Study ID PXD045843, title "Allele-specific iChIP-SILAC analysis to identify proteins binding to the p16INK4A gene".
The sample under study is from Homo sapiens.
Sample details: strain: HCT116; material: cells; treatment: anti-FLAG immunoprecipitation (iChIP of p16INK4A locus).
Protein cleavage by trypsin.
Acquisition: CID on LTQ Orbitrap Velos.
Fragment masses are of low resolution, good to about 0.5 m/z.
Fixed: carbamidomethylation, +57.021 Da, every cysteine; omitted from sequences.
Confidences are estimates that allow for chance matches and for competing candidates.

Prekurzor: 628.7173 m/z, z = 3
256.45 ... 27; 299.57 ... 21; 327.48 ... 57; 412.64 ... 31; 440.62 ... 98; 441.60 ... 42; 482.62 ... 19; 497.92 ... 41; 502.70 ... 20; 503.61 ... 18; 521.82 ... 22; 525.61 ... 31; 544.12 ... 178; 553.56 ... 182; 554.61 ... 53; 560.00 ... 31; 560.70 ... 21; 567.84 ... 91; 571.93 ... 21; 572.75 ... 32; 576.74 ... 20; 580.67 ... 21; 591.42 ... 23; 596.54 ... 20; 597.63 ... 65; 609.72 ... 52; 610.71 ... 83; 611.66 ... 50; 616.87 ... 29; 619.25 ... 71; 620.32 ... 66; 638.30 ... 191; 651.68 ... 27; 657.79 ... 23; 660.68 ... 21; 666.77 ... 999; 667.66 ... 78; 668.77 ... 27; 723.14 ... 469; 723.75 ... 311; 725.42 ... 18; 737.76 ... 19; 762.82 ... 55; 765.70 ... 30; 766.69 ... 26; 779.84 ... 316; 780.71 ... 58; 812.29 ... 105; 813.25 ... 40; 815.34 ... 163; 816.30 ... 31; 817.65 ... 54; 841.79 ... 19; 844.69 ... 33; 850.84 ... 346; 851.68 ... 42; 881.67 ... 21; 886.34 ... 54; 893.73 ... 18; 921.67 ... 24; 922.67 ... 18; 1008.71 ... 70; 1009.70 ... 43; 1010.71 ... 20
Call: LAAAILGGVDQIHIK(+6.02)PGAK(+6.02) 99%
Mods: a heavy SILAC label on K15 and a heavy SILAC label on K19
Chemical formula: C73[13C]12H146N24O23
Precursor error: -5.0 ppm
Share of listed intensity explained: 65%
Backbone bonds with an ion: 10 of 18
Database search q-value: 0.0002
From protein: rRNA 2'-O-methyltransferase fibrillarin (FBL, P22087)
Protein positions: 144-162
Neutral mass: 1883.130 Da
Residues the ladder does not order: V9-D10, Q11-I12, H13-K19
Identified fragments: 762.82: y7+, 609.72: y11++, 638.30: y12++, 666.77: y13++, 723.14: y14++, 779.84: y15++, 815.34: y16++, 544.12: y16+++, 850.84: y17++, 567.84: y17+++, 886.34: y18++, 256.45: b3+, 327.48: b4+, 440.62: b5+, 553.56: b6+, 610.71: b7+, 881.67: b10+, 554.61: b6+ isotope